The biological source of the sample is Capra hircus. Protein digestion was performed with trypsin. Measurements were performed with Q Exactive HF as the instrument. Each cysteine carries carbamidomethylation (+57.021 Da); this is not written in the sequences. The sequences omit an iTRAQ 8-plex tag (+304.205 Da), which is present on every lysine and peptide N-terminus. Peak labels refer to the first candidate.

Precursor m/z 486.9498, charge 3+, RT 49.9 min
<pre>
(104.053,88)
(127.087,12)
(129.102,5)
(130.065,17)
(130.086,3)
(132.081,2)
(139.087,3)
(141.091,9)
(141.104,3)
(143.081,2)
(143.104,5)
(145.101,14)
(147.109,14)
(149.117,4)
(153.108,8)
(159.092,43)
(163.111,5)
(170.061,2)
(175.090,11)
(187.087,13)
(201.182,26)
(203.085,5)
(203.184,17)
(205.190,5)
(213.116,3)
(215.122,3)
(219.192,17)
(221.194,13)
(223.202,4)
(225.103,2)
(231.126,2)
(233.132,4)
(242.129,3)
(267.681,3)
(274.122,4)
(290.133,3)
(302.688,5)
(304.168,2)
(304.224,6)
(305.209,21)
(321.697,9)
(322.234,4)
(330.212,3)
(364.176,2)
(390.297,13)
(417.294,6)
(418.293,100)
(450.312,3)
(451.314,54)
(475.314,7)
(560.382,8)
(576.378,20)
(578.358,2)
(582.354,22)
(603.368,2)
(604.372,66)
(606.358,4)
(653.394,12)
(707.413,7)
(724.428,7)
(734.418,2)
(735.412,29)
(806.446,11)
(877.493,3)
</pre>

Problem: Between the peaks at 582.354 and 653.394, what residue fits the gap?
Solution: Taking the difference yields 71.040, in agreement with alanine (A), residue mass 71.037.

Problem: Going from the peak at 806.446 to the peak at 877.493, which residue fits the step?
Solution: The interval measures 71.047 and matches alanine (A), residue mass 71.037.

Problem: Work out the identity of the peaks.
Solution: [(451.314, "y1"), (582.354, "y2"), (653.394, "y3"), (724.428, "y4"), (418.293, "b1"), (604.372, "b2"), (735.412, "b3"), (806.446, "b4"), (877.493, "b5"), (390.297, "a1"), (576.378, "a2"), (707.413, "a3"), (143.081, "int(AA)"), (175.090, "int(MA-28)"), (203.085, "int(MA)"), (274.122, "int(MAA)"), (104.053, "immonium M"), (159.092, "immonium W"), (305.209, "whole tag")]

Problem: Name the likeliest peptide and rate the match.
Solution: LWMAAMK [0.99]

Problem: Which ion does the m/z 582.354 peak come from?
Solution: The peak at m/z 582.354 is the ion y2, which here means the last 2 residues (MK), charge 1+.